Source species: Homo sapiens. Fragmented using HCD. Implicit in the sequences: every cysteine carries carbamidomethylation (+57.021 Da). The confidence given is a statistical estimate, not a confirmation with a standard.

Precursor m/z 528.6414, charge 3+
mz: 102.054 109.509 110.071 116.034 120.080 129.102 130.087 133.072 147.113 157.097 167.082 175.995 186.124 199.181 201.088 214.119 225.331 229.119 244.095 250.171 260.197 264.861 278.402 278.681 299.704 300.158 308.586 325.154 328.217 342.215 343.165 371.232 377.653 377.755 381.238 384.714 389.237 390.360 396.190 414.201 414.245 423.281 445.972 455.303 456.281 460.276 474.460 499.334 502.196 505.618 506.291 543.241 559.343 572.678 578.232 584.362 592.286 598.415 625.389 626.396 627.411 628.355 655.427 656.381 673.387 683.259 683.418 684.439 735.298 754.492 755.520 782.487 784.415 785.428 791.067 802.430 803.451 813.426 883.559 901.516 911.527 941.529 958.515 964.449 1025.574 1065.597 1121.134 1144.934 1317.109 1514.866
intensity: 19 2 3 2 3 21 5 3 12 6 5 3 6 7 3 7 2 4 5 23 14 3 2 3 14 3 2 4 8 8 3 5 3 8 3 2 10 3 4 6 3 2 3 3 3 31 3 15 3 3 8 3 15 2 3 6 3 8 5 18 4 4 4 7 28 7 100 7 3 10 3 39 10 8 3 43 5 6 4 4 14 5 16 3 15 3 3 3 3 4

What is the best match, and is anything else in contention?
SIRGIVGVENVAELK
Confidence: 99%

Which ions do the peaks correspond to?
102.05 (immonium E), 129.10 (y1-H2O), 130.09 (y1-NH3), 147.11 (y1), 157.10 (internal VG), 186.12 (internal NV-CO), 201.09 (internal AE), 214.12 (internal NV), 229.12 (internal VE), 260.20 (y2), 300.16 (internal VAE), 342.22 (b7²⁺), 371.23 (y3-H2O), 389.24 (y3), 414.25 (b4), 460.28 (y4), 559.34 (y5), 626.40 (b6), 655.43 (a7), 673.39 (y6), 683.42 (b7), 754.49 (a8), 782.49 (b8), 784.42 (y7-H2O), 802.43 (y7), 911.53 (b9), 958.52 (y9), 1025.57 (b10)

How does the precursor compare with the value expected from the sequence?
The computed m/z is 528.6420; the error is therefore -1.2 ppm.

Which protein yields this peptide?
Glycogen phosphorylase, liver form (PYGL, P06737), residues 15 to 29.